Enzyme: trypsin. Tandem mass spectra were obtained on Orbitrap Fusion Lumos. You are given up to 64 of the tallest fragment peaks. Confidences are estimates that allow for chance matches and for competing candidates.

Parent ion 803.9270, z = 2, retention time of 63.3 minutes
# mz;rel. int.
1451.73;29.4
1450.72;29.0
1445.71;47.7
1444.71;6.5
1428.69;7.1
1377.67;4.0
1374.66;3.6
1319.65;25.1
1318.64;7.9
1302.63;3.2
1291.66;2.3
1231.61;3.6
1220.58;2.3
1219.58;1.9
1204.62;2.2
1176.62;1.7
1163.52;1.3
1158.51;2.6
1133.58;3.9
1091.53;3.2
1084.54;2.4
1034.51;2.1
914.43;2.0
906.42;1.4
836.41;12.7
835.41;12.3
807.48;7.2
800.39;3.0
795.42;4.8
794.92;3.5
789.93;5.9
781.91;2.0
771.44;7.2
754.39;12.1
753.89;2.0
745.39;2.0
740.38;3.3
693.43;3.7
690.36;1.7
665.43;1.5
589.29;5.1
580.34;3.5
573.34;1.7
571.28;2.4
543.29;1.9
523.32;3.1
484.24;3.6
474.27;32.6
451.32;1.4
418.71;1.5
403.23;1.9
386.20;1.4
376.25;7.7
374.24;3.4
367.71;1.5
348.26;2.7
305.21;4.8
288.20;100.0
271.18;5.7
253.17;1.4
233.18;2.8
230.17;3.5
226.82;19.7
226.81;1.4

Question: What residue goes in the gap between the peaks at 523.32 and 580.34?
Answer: Observed difference: 57.02. Matching residue: glycine (G). Residue mass: 57.02.

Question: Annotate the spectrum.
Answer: 288.20: y2, 474.27: y4, 1319.65: b10, 376.25: b1, 271.18: y2-NH3, 589.29: y5, 795.42: prec-NH3^2, 305.21: whole tag, 1133.58: b8, 693.43: b4, 1231.61: y11, 580.34: b3, 794.92: prec-H2O^2, 1302.63: b10-NH3, 523.32: b2, 800.39: y7, 348.26: a1, 1084.54: y10, 571.28: y5-H2O, 1291.66: a10, 914.43: y8, 665.43: a4

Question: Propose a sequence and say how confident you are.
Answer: (tmtpro)-AFGLNPNN(deam)GELR
Probability: 0.98

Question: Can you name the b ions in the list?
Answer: b1, b2, b3, b4, b8 and b10.

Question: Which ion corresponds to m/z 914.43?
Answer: That peak, m/z 914.43, is y8: the last 8 residues (NPNNGELR), charge 1+.

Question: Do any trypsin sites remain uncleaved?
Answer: No missed cleavages.

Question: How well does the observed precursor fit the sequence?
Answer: The m/z should be 803.9291 in theory, so the error is -2.6 ppm.